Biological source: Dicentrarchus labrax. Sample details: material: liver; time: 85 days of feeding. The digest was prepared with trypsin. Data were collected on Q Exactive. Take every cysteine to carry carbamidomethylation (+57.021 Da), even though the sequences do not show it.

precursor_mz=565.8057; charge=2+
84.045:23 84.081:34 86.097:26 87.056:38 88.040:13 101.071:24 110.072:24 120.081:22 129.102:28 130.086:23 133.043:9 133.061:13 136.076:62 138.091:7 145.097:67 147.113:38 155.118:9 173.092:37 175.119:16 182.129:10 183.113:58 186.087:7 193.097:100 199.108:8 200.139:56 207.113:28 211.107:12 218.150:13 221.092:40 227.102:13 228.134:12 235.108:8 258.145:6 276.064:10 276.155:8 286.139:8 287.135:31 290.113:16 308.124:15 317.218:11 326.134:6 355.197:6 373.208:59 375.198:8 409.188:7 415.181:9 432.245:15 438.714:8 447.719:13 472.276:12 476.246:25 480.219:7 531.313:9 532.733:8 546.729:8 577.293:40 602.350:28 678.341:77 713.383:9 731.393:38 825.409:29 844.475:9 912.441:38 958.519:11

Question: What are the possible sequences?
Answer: TANIEAVDVAK
ID confidence: very strong
Not ruled out: none in contention

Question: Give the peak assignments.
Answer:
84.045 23 E-18 immonium
84.081 34 K-17 immonium
86.097 26 L/I immonium
87.056 38 N immonium
88.040 13 D immonium
101.071 24 unknown
110.072 24 unknown
120.081 22 unknown
129.102 28 y1-18
130.086 23 y1-17
133.043 9 unknown
133.061 13 unknown
136.076 62 unknown
138.091 7 unknown
145.097 67 a2
147.113 38 y1
155.118 9 unknown
173.092 37 b2
175.119 16 unknown
182.129 10 unknown
183.113 58 unknown
186.087 7 unknown
193.097 100 unknown
199.108 8 unknown
200.139 56 y2-18
207.113 28 unknown
211.107 12 unknown
218.150 13 y2
221.092 40 unknown
227.102 13 unknown
228.134 12 unknown
235.108 8 unknown
258.145 6 unknown
276.064 10 unknown
276.155 8 unknown
286.139 8 int(AVD)
287.135 31 b3
290.113 16 unknown
308.124 15 unknown
317.218 11 y3
326.134 6 unknown
355.197 6 unknown
373.208 59 unknown
375.198 8 unknown
409.188 7 unknown
415.181 9 int(EAVD)
432.245 15 y4
438.714 8 unknown
447.719 13 unknown
472.276 12 unknown
476.246 25 unknown
480.219 7 unknown
531.313 9 y5
532.733 8 unknown
546.729 8 unknown
577.293 40 unknown
602.350 28 y6
678.341 77 unknown
713.383 9 y7-18
731.393 38 y7
825.409 29 unknown
844.475 9 y8
912.441 38 unknown
958.519 11 y9
Likely co-fragmented peptide: GYSFTTTAER [z=2] - 175.119: y1 | 221.092: b2 | 308.124: b3 | 375.198: y3 | 476.246: y4 | 577.293: y5 | 678.341: y6 | 825.409: y7 | 912.441: y8